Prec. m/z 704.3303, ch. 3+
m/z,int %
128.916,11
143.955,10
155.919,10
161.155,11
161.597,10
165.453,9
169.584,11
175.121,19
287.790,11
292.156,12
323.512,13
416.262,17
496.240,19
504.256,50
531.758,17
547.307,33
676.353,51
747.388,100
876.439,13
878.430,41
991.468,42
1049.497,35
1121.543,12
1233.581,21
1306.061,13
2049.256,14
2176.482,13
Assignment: RPYSPFQDAGNMAEMAVAR (prob. 99%)
Elemental formula: C90H139N27O28S2
Error: -1.6 ppm
Cleavages seen: 10 of 18
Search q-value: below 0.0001
Protein: Probable NADH dehydrogenase [ubiquinone] iron-sulfur protein 7, mitochondrial (LOC113498913, A0A7E5W408)
Residues: 45-63
Organism: Trichoplusia ni
Matched peaks:
175.121: y1
292.156: b5-H2O^2+
416.262: y4
496.240: b8^2+
504.256: b4
531.758: b9^2+
547.307: y5
676.353: y6
747.388: y7
876.439: b7
878.430: y8
991.468: b8
1049.497: y10
1233.581: b11

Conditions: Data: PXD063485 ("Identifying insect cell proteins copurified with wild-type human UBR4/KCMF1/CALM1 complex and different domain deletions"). The sample is from Trichoplusia ni. Sample conditions: strain: High Five cells; material: purified recombinant human UBR4/KCMF1/CALM1 complex with copurified insect proteins; extract: HisTrap affinity and size-exclusion purification. Proteins were subjected to digestion with trypsin. The instrument in this experiment was Orbitrap Exploris 480; ions were fragmented by HCD.